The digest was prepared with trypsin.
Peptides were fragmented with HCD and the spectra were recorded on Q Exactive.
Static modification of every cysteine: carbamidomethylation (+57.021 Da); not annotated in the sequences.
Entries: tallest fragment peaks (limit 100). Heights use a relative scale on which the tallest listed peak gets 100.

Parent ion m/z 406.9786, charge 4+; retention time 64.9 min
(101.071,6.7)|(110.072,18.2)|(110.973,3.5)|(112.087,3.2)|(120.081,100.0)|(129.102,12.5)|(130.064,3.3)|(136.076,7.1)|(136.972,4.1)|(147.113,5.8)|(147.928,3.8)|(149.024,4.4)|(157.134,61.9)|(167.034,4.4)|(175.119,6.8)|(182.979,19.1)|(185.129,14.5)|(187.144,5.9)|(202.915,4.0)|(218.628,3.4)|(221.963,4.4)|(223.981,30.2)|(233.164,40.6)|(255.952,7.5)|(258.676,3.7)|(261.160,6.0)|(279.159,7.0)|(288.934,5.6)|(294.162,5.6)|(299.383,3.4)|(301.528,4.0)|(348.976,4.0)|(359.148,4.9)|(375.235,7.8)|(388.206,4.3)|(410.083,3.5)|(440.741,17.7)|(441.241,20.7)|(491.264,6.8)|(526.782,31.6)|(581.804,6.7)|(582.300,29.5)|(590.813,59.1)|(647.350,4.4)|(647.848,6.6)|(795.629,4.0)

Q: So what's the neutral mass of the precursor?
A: The value is 1623.885 Da, the product of (m/z − 1.00728) and 4.

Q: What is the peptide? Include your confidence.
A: ALFLQATPHRDISR [very high]

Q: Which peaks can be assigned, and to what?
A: 175.119 = y_1+, 375.235 = y_3+, 440.741 = y_7++, 294.162 = y_7+++, 491.264 = y_8++, 526.782 = y_9++, 590.813 = y_10++, 647.350 = y_11++, 185.129 = b_2+, 581.804 = y_10-H2O++, 582.300 = y_10-NH3++, 157.134 = a_2+, 233.164 = int(LF-CO), 261.160 = int(LF), 101.071 = immonium Q, 110.072 = immonium H, 112.087 = immonium R-NH3, 120.081 = immonium F, 647.848 = y_11++ iso1